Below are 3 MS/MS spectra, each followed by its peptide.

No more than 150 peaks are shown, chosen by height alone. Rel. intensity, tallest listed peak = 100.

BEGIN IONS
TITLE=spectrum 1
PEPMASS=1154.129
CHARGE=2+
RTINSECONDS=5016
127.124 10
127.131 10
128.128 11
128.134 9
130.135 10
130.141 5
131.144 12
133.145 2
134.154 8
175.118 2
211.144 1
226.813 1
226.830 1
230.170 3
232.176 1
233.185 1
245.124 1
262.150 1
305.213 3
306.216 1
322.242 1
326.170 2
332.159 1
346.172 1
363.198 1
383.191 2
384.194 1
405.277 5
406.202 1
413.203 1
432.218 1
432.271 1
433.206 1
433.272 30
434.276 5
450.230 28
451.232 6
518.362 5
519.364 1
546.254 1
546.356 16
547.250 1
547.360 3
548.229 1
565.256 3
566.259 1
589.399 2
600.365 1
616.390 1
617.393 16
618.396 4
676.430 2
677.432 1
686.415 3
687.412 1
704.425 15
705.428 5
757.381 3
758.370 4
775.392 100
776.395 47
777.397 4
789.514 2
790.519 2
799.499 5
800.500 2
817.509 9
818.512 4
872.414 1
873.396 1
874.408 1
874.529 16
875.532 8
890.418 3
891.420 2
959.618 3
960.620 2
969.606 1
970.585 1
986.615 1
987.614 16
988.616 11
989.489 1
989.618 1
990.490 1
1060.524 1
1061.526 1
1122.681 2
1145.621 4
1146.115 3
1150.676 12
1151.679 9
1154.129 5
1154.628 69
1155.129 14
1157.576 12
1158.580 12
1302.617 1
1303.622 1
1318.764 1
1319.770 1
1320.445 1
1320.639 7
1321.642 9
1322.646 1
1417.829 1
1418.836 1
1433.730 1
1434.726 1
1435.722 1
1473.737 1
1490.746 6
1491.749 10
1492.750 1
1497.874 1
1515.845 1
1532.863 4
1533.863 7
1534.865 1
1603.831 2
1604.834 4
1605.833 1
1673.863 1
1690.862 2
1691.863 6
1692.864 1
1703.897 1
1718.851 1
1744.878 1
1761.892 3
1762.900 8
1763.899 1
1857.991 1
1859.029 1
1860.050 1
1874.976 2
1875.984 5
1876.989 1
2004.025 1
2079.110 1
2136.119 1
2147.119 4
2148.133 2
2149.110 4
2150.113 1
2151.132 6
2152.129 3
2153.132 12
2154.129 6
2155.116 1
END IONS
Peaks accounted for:
127.124,tag reporter
127.131,tag reporter
128.128,tag reporter
128.134,tag reporter
130.135,tag reporter
130.141,tag reporter
131.144,tag reporter
133.145,tag reporter
134.154,tag reporter
175.118,y_1
211.144,internal-PL
245.124,y_2-NH3
262.150,y_2
305.213,tag ion
306.216,tag ion+i
326.170,internal-DPL
332.159,internal-YPA
346.172,y_3-NH3
363.198,y_3
383.191,internal-PAVD
384.194,internal-PAVD+i
405.277,a_1
413.203,internal-PLDS
432.218,y_4-H2O
433.206,y_4-NH3
433.272,b_1
434.276,b_1+i
450.230,y_4
451.232,y_4+i
518.362,a_2
519.364,a_2+i
546.356,b_2
547.250,y_5-H2O
547.360,b_2+i
548.229,y_5-NH3
565.256,y_5
566.259,y_5+i
589.399,a_3
600.365,b_3-NH3
617.393,b_3
618.396,b_3+i
676.430,a_4
677.432,a_4+i
686.415,b_4-H2O
687.412,b_4-H2O+i
704.425,b_4
705.428,b_4+i
757.381,y_7-H2O
758.370,y_7-NH3
775.392,y_7
776.395,y_7+i
777.397,y_7+2i
789.514,a_5
790.519,a_5+i
799.499,b_5-H2O
800.500,b_5-H2O+i
817.509,b_5
818.512,b_5+i
872.414,y_8-H2O
873.396,y_8-NH3
874.529,b_6
875.532,b_6+i
890.418,y_8
891.420,y_8+i
959.618,a_7
960.620,a_7+i
969.606,b_7-H2O
970.585,b_7-NH3
987.614,b_7
988.616,b_7+i
989.489,y_9
989.618,b_7+2i
990.490,y_9+i
1060.524,y_10
1061.526,y_10+i
1122.681,a_8
1145.621,precursor-NH3^2
1146.115,precursor-NH3^2+i
1150.676,b_8
1151.679,b_8+i
1154.129,precursor^2
1157.576,y_11
1158.580,y_11+i
1303.622,y_12-NH3
1318.764,b_10
1319.770,b_10+i
1320.639,y_12
1321.642,y_12+i
1322.646,y_12+2i
1417.829,b_11
1418.836,b_11+i
1433.730,y_13
1434.726,y_13+i
1435.722,y_13+2i
1490.746,y_14
1491.749,y_14+i
1492.750,y_14+2i
1515.845,b_12-NH3
1532.863,b_12
1533.863,b_12+i
1534.865,b_12+2i
1603.831,y_15
1690.862,y_16
1744.878,y_17-NH3
1761.892,y_17
1874.976,y_18
Best hit: [TMTpro]-QIASLGIYPAVDPLDSTSR
Confidence: almost certain
Other candidates: none found

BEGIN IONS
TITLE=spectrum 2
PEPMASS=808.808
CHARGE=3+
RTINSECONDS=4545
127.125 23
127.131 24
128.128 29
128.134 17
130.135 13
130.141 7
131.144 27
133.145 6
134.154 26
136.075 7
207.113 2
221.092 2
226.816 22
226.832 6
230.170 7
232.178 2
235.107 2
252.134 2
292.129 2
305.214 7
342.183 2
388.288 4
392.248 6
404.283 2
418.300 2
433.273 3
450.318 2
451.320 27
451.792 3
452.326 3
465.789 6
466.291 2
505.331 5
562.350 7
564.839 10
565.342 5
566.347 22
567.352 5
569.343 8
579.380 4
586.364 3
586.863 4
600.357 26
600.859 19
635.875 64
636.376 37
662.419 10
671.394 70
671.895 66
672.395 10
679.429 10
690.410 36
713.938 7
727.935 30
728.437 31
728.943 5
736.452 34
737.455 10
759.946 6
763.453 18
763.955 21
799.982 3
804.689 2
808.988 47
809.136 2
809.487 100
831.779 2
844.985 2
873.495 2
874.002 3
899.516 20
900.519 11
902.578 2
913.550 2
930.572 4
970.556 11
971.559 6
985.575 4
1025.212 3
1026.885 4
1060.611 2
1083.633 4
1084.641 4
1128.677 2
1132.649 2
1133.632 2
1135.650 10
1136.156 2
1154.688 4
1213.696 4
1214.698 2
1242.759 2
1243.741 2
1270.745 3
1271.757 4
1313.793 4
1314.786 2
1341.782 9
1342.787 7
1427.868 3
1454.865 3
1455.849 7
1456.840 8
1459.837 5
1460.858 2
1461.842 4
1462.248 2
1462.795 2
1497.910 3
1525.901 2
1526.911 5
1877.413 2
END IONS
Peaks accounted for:
127.125,tag reporter
127.131,tag reporter
128.128,tag reporter
128.134,tag reporter
130.135,tag reporter
130.141,tag reporter
131.144,tag reporter
133.145,tag reporter
134.154,tag reporter
136.075,imm(Y)
207.113,internal-AY-CO
221.092,internal-YG
235.107,internal-AY
292.129,internal-AYG
305.214,tag ion
451.320,y_1
452.326,y_1+i
465.789,b_5^2
466.291,b_5^2+i
564.839,b_7^2
565.342,b_7^2+i
566.347,y_2
567.352,y_2+i
600.357,b_8^2
600.859,b_8^2+i
635.875,b_9^2
636.376,b_9^2+i
671.394,b_10^2
671.895,b_10^2+i
672.395,b_10^2+2i
679.429,y_3
727.935,b_11^2
728.437,b_11^2+i
728.943,b_11^2+2i
736.452,y_4
737.455,y_4+i
763.453,b_12^2
763.955,b_12^2+i
844.985,b_13^2
873.495,b_14^2
874.002,b_14^2+i
899.516,y_5
900.519,y_5+i
902.578,a_5
913.550,b_5-NH3
930.572,b_5
970.556,y_6
971.559,y_6+i
1083.633,y_7
1084.641,y_7+i
1128.677,b_7
1270.745,b_9
1271.757,b_9+i
1313.793,a_10
1314.786,a_10+i
1341.782,b_10
1342.787,b_10+i
1454.865,b_11
1497.910,a_12
1525.901,b_12
Best hit: [TMTpro]-RIINEPTAAALAYGLDK[TMTpro]
Confidence: almost certain
Other candidates: none found

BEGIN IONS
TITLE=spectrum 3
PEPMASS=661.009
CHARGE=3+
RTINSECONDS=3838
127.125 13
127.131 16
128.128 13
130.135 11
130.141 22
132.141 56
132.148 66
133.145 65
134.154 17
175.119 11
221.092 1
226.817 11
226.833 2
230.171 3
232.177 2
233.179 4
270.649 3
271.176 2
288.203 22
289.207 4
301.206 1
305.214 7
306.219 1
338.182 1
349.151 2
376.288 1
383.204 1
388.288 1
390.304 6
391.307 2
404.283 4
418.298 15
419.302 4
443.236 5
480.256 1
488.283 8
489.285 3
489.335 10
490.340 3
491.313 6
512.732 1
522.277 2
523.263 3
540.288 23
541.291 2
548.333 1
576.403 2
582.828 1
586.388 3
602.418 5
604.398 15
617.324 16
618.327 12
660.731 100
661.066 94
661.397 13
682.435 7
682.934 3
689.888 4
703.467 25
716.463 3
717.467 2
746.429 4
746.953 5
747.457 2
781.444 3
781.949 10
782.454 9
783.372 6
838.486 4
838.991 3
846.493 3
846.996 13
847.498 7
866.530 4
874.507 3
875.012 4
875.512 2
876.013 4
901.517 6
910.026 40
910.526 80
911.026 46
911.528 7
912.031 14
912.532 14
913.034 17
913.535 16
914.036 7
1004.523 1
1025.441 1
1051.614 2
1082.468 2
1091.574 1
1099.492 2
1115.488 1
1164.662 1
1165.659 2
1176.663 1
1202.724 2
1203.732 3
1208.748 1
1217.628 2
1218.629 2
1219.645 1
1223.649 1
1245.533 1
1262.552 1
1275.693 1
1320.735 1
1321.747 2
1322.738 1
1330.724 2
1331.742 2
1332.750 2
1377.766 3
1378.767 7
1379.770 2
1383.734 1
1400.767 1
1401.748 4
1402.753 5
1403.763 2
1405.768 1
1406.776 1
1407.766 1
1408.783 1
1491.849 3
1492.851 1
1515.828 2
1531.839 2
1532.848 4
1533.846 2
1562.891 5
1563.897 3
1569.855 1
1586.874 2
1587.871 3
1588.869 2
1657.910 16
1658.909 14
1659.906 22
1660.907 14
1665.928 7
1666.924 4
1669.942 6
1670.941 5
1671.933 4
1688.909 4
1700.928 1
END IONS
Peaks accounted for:
127.125,tag reporter
127.131,tag reporter
128.128,tag reporter
130.135,tag reporter
130.141,tag reporter
132.141,tag reporter
132.148,tag reporter
133.145,tag reporter
134.154,tag reporter
175.119,y_1
270.649,y_5^2
305.214,tag ion
306.219,tag ion+i
349.151,internal-YGQ
376.288,a_1
404.283,b_1
443.236,y_4
491.313,b_2
523.263,y_5-NH3
540.288,y_5
541.291,y_5+i
576.403,a_3
586.388,b_3-H2O
604.398,b_3
703.467,b_4
783.372,y_7
866.530,b_5
1051.614,b_7
1115.488,y_10
Best hit: [TMTpro]-VSLVYGQM[Oxidation]NEPPGNR
Confidence: almost certain
Other candidates: none found
Looks chimeric with: [TMTpro]-IALGGVK[TMTpro]DEAEIR, charge 3, m/z 660.40; its peaks: y_2 288.203, y_4 488.283, b_2 489.335, b_3 602.418, y_5 617.324, b_5 716.463, y_9 1320.735, y_10 1377.766

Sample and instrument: Digested with trypsin. Spectrometer: Orbitrap Fusion Lumos.